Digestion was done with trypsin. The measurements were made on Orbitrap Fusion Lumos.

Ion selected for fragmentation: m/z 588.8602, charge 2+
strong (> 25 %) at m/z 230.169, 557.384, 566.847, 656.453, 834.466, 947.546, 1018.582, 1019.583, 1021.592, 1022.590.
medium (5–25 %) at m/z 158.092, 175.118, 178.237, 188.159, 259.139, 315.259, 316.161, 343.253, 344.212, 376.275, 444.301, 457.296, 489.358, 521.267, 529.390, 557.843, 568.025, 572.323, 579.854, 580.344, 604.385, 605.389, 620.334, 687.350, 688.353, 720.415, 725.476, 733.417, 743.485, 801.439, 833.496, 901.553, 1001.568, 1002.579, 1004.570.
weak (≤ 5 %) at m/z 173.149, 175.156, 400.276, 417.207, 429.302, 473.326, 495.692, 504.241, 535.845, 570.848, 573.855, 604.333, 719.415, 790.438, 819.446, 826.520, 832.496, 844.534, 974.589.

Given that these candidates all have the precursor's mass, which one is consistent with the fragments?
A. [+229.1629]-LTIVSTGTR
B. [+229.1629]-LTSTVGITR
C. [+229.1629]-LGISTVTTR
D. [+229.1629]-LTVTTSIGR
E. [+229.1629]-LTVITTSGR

Answer A: [+229.1629]-LTIVSTGTR. Tally of matched b and y ions: 12 for A, 6 for B, 5 for C, 6 for D and 7 for E.

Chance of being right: 99%
Assigned peaks: y1 = 175.118, y5 = 521.267, y6 = 620.334, y7 = 733.417, y8 = 834.466, b1 = 343.253, b2 = 444.301, b3 = 557.384, b4 = 656.453, b5 = 743.485, b6 = 844.534, b7 = 901.553, y1-NH3 = 158.092, y2-NH3 = 259.139, y3-NH3 = 316.161, y4-NH3 = 417.207, y5-NH3 = 504.241, b5-H2O = 725.476, b6-H2O = 826.520, a1 = 315.259, a3 = 529.390, p-H2O(2+) = 579.854, p-NH3(2+) = 580.344, tag ion = 230.169